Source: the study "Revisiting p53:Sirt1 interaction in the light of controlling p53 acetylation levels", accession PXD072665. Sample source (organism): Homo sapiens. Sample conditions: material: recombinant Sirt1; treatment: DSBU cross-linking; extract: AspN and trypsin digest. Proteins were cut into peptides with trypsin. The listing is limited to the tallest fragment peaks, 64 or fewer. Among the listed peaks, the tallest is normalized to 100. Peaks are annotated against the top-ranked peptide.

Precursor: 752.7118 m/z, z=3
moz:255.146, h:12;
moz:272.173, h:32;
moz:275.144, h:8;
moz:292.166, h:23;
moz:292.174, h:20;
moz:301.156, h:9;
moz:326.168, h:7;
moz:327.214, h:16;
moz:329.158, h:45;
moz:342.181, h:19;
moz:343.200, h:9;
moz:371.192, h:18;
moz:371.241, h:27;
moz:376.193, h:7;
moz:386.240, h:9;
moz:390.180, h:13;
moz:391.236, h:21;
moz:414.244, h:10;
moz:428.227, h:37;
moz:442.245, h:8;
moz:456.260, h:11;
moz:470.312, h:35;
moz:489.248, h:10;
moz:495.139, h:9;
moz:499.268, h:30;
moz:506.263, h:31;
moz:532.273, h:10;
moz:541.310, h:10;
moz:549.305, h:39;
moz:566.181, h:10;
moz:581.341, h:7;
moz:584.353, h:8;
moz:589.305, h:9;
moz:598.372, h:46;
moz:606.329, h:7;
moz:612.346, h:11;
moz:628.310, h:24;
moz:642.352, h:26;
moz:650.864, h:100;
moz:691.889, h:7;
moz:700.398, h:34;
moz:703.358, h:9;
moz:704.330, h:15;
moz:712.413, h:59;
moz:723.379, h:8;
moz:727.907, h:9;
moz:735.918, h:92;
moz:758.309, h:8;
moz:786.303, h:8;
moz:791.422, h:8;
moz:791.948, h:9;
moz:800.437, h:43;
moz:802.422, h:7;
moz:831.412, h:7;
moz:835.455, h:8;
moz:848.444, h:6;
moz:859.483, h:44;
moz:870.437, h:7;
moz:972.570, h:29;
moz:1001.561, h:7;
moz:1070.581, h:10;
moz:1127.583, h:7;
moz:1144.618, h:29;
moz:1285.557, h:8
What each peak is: y2-NH3+ = 255.146; y2+ = 272.173; b2-NH3+ = 275.144; b2+ = 292.166; int. AVR = 327.214; int. RGD = 329.158; int. NQV = 342.181; int. KVD = 343.200; y3+ = 371.241; int. FNQ = 390.180; b3+ = 391.236; int. VRGD = 428.227; int. RGDI = 442.245; int. EAVR = 456.260; y4+ = 470.312; int. FNQV = 489.248; int. VDC(+47.98)E = 495.139; b4+ = 506.263; y5-NH3+ = 581.341; y5+ = 598.372; y11-NH3++ = 642.352; y11++ = 650.864; y12-NH3++ = 691.889; y12++ = 700.398; y6+ = 712.413; y13++ = 735.918; a6+ = 758.309; b6+ = 786.303; y14++ = 800.437; y7+ = 859.483; y8+ = 972.570; y10-NH3+ = 1127.583; y10+ = 1144.618
Candidate: YKVDC(+47.98)EAVRGDIFNQVVPR [90%]
Chemical formula: C97H154N28O32S; Share of listed intensity explained: 72%; Source protein: NAD-dependent protein deacetylase sirtuin-1 (SIRT1, Q96EB6); Taxon: Homo sapiens; Stretches of unproven order: Y1-K2, G10-D11, P18-R19